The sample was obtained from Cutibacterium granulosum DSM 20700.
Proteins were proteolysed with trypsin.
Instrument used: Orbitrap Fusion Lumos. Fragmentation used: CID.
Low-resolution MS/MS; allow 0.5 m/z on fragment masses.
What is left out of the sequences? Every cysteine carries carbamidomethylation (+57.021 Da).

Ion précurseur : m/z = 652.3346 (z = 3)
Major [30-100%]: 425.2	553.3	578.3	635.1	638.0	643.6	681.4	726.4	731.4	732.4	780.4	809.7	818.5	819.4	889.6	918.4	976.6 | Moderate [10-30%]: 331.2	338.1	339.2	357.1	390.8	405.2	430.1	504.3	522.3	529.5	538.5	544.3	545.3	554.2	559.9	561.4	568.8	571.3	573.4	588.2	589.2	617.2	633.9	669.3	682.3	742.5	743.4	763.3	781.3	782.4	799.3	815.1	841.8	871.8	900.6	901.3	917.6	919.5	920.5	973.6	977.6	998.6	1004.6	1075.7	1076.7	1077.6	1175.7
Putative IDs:
- FSAVEGDIVTGVVQQSYR, firm, 99%
Chemical formula: C86H135N23O29 | Bond coverage: 8 of 17 | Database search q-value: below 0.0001 | Organism: Cutibacterium granulosum | Measured neutral mass: 1953.982 Da | Stretches of unproven order: F1-V4, E5-I8, T10-V12, Y17-R18
Annotation: y2 (338.1), y3 (425.2), y4 (553.3), y5 (681.4), y6 (780.4), y6²⁺ (390.8), y10²⁺ (568.8), b4 (405.2), b9 (918.4), b12 (1175.7), b13²⁺ (638.0), b16²⁺ (809.7), y4 iso1 (554.2), y5 iso1 (682.3), y6 iso1 (781.3)